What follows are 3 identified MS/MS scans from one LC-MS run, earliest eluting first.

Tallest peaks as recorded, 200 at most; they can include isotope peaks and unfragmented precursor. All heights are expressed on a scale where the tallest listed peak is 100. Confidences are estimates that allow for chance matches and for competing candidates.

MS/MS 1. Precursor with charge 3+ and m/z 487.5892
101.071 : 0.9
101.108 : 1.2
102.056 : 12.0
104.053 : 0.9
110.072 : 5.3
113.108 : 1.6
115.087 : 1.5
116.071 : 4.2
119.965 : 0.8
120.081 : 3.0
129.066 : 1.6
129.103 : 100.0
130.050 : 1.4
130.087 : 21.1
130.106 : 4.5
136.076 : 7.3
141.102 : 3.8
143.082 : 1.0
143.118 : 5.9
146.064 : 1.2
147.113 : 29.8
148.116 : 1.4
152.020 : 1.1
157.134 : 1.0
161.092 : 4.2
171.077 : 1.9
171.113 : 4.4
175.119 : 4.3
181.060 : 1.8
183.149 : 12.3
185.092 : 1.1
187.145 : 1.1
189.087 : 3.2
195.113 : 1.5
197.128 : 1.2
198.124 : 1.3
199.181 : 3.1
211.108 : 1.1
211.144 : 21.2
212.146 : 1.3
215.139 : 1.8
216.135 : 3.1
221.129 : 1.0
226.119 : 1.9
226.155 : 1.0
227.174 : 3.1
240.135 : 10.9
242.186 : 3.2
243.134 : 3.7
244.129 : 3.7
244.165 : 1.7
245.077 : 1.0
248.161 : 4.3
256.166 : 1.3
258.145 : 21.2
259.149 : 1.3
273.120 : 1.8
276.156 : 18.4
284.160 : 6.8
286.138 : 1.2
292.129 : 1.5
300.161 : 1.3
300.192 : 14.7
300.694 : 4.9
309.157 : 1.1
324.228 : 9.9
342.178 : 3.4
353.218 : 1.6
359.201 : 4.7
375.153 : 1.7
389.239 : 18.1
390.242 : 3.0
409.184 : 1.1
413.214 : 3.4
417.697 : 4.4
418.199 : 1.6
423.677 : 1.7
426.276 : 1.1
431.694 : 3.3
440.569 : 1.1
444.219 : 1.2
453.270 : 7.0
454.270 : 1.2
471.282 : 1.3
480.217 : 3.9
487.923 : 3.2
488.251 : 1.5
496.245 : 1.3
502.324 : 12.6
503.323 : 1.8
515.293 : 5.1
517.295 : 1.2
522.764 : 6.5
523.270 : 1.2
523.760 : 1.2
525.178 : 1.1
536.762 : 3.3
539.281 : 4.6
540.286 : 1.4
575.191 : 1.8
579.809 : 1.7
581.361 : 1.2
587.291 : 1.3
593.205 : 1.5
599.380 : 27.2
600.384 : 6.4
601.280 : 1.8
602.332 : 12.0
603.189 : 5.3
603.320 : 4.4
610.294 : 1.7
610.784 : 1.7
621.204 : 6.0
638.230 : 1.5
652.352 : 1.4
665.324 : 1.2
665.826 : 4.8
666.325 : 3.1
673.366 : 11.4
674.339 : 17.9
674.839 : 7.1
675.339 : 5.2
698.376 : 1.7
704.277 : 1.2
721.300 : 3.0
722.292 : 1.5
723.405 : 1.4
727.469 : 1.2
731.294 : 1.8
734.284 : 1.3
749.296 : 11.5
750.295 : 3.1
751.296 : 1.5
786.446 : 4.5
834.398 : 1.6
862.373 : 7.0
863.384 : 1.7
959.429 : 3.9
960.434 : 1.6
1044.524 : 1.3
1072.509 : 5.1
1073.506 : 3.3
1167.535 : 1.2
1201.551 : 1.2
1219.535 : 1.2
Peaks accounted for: 147.113: y1+, 389.239: y3+, 502.324: y4+, 674.339: y11++, 243.134: b2+, 959.429: b8+, 129.103: y1-H2O+, 130.087: y1-NH3+, 242.186: y2-H2O+, 665.826: y11-NH3++, 215.139: a2+, 101.108: immonium K, 102.056: immonium E, 120.081: immonium F, 130.106: y1-H2O+ iso1, 148.116: y1+ iso1, 390.242: y3+ iso1, 503.323: y4+ iso1, 666.325: y11-NH3++ iso1, 674.839: y11++ iso1, 675.339: y11++ iso2, 960.434: b8+ iso1
Putative IDs:
- LEFPLDEDLELK (0.85)
- another sequence or form (0.15)
Modifications: none; Backbone bonds with an ion: 5 of 11; From protein: Zinc finger and BTB domain-containing protein 12 (ZBTB12, Q9Y330); Species: Homo sapiens

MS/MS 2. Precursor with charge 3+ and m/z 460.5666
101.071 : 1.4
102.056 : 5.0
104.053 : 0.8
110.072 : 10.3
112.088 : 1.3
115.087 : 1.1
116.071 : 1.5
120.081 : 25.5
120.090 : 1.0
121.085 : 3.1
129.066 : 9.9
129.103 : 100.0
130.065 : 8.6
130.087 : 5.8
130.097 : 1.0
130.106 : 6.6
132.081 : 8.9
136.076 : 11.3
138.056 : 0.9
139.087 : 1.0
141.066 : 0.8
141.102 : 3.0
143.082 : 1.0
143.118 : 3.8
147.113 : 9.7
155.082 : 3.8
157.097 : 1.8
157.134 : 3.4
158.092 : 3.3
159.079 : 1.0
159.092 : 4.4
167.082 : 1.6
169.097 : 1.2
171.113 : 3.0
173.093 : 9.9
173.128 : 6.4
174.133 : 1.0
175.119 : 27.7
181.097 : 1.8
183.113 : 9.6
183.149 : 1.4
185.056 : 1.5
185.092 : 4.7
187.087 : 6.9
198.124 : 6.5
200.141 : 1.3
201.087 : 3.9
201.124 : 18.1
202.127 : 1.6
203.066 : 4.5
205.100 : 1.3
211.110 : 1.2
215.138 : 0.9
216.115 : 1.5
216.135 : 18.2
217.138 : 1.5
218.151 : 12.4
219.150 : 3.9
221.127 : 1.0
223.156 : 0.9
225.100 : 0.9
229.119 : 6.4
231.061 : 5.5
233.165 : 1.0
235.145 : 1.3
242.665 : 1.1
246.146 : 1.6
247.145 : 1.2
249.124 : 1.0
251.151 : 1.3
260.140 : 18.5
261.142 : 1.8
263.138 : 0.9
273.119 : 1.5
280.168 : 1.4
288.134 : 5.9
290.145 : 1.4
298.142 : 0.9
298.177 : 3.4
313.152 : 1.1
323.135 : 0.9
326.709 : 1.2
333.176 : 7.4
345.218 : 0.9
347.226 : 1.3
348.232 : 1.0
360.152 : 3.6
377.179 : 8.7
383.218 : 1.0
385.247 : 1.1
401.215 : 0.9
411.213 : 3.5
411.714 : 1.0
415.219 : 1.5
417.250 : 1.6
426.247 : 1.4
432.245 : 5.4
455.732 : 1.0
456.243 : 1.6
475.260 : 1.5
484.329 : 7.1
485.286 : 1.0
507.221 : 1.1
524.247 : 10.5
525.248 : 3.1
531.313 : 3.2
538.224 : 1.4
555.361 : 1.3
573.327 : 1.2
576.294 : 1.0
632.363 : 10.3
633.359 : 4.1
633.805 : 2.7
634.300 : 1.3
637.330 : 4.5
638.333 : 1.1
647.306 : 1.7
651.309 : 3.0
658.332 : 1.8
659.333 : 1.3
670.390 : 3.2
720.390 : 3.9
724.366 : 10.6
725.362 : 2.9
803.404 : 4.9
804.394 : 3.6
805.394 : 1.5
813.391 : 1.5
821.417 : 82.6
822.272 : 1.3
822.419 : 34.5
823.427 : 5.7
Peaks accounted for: 175.119: y1+, 290.145: y2+, 377.179: y3+, 524.247: y4+, 637.330: y5+, 724.366: y6+, 821.417: y7+, 411.213: y7++, 475.260: y8++, 576.294: y10++, 633.805: y11++, 229.119: b2+, 158.092: y1-NH3+, 273.119: y2-NH3+, 360.152: y3-NH3+, 507.221: y4-NH3+, 803.404: y7-H2O+, 804.394: y7-NH3+, 211.110: b2-H2O+, 201.124: a2+, 280.168: int PSL-H2O, 298.177: int PSL, 647.306: int PSLFSD, 112.088: immonium R-NH3, 120.081: immonium F, 121.085: immonium F iso1, 202.127: a2+ iso1, 411.714: y7++ iso1, 525.248: y4+ iso1, 638.333: y5+ iso1, 805.394: y7-NH3+ iso1, 822.419: y7+ iso1, 823.427: y7+ iso2
Putative IDs:
- LDDSKPSLFSDR (0.99)
Modifications: none; Backbone bonds with an ion: 10 of 11; From protein: Runt-related transcription factor 2 (RUNX2, Q13950); Species: Homo sapiens

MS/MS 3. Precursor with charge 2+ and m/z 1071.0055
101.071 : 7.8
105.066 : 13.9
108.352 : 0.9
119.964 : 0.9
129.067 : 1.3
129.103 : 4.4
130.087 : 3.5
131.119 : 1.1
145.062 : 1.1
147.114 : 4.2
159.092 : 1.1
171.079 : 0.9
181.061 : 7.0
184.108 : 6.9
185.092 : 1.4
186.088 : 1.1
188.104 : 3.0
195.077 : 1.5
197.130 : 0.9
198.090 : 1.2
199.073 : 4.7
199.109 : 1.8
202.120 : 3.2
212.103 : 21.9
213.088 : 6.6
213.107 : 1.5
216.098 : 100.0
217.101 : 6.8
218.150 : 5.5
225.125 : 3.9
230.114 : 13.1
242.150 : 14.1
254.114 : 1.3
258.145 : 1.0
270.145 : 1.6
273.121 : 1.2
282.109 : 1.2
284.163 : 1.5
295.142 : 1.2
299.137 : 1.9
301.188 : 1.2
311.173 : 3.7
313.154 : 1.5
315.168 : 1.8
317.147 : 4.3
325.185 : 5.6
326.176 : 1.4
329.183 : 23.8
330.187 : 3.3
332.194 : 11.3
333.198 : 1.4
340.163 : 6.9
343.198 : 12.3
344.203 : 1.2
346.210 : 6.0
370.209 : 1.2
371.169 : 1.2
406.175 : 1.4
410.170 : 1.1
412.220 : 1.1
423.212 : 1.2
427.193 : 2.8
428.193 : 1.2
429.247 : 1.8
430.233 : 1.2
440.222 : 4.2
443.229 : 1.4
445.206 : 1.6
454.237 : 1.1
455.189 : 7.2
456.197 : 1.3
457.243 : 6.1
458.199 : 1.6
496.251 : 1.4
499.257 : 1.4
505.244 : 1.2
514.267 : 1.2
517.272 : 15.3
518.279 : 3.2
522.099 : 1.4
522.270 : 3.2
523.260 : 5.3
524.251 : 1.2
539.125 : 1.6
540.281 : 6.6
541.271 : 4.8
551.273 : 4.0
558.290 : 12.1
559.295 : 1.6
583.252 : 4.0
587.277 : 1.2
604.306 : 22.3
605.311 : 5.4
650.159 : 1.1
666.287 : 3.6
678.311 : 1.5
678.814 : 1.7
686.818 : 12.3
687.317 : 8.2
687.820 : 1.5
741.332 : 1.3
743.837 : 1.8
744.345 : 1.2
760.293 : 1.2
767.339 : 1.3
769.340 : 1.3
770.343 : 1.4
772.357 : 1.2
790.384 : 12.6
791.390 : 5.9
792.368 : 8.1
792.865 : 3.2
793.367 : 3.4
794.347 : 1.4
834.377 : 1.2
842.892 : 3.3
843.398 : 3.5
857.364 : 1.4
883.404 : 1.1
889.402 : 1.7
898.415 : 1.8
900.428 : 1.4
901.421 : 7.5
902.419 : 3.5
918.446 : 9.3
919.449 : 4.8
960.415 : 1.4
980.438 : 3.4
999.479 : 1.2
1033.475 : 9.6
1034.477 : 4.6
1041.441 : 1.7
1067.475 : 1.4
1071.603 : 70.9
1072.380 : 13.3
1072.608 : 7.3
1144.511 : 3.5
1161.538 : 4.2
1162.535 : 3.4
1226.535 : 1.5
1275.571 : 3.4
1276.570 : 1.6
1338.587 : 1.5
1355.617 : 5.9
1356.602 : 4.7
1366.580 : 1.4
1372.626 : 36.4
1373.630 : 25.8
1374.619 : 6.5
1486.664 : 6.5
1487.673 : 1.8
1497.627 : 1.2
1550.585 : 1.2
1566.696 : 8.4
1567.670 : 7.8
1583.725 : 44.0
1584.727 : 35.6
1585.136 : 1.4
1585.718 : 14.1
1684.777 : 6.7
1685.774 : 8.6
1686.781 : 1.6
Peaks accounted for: 147.114: y1+, 218.150: y2+, 332.194: y3+, 517.272: y5+, 604.306: y6+, 790.384: y7+, 918.446: y8+, 1033.475: y9+, 1161.538: y10+, 1275.571: y11+, 1372.626: y12+, 686.818: y12++, 1486.664: y13+, 743.837: y13++, 1583.725: y14+, 792.368: y14++, 1684.777: y15+, 842.892: y15++, 216.098: b2+, 329.183: b3+, 457.243: b4+, 558.290: b5+, 129.103: y1-H2O+, 130.087: y1-NH3+, 315.168: y3-NH3+, 443.229: y4-NH3+, 587.277: y6-NH3+, 900.428: y8-H2O+, 901.421: y8-NH3+, 1144.511: y10-NH3+, 1355.617: y12-NH3+, 678.311: y12-NH3++, 1566.696: y14-NH3+, 834.377: y15-NH3++, 898.415: y16-NH3++, 198.090: b2-H2O+, 199.073: b2-NH3+, 311.173: b3-H2O+, 440.222: b4-NH3+, 540.281: b5-H2O+, 188.104: a2+, 301.188: a3+, 429.247: a4+, 145.062: int SG, 184.108: int PN-CO, 186.088: int GQ, 199.109: int TP, 202.120: int QT-CO, 212.103: int PN, 230.114: int QT, 242.150: int QI, 273.121: int SGQ, 295.142: int TPN-H2O, 313.154: int TPN, 340.163: int PNQ, 343.198: int IQT, 370.209: int QIQ, 371.169: int GQNA, 455.189: int PNQD, 583.252: int PNQDQ, 666.287: int PNPNQD, 101.071: immonium Q, 159.092: immonium W, 213.107: int PN iso1, 217.101: b2+ iso1, 330.187: b3+ iso1, 333.198: y3+ iso1, 344.203: int IQT iso1, 518.279: y5+ iso1, 559.295: b5+ iso1, 605.311: y6+ iso1, 678.814: y12-NH3++ iso1, 687.317: y12++ iso1, 687.820: y12++ iso2, 744.345: y13++ iso1, 791.390: y7+ iso1, 792.865: y14++ iso1, 793.367: y14++ iso2, 843.398: y15++ iso1, 902.419: y8-NH3+ iso1, 919.449: y8+ iso1, 1034.477: y9+ iso1, 1162.535: y10+ iso1, 1276.570: y11+ iso1, 1373.630: y12+ iso1, 1487.673: y13+ iso1, 1584.727: y14+ iso1, 1585.718: y14+ iso2, 1685.774: y15+ iso1, 1686.781: y15+ iso2
Putative IDs:
- SQIQTPNPNQDQWSGQNAK (0.99)
Modifications: none; Backbone bonds with an ion: 16 of 18; From protein: Semenogelin-2 (SEMG2, Q02383); Species: Homo sapiens

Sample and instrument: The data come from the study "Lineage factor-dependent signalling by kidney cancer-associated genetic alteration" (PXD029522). Sampled organism(s): Homo sapiens. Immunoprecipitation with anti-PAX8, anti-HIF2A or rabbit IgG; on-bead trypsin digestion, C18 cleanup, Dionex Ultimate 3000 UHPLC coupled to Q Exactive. Peptides were generated by digestion with trypsin. Spectra from Q Exactive, fragmentation method HCD.